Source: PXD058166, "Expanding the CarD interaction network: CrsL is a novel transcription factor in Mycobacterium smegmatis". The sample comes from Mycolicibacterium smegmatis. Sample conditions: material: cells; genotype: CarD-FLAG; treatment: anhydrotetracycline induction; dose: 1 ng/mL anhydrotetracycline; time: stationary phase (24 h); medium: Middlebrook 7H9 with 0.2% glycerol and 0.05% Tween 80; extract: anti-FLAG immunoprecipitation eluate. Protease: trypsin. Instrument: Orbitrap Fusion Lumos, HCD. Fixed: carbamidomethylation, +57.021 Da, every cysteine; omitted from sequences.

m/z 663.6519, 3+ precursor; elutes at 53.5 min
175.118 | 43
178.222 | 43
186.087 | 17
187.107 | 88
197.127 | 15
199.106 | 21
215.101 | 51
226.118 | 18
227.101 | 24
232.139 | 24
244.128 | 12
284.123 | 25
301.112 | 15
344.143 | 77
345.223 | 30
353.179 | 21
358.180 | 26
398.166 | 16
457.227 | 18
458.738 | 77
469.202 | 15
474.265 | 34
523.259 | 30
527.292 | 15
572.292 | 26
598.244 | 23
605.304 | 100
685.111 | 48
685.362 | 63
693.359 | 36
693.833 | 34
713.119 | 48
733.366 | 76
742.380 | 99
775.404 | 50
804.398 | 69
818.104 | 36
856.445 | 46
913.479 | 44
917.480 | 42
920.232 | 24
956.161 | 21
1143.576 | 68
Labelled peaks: y_1 175.118; y_2 232.139; y_3 345.223; y_4 474.265; y_5 605.304; y_6 733.366; y_7 804.398; y_8 917.480; y_10 1143.576; y_10^2+ 572.292; b_2 215.101; b_3 344.143; b_4 457.227; y_6-H2O^2+ 358.180; a_2 187.107; internal TP 199.106; internal PE 227.101
Peptide candidates: {"DVEIQCTPELAQMEIGR": "confident, 99%"}
Mass error: -0.2 ppm
Intensity explained: 48%
Cleavages seen: 12 of 16
Species: Mycolicibacterium smegmatis
Observed mass: 1987.934 Da
Order taken from the database: D1-V2, Q5-T7, P8-E9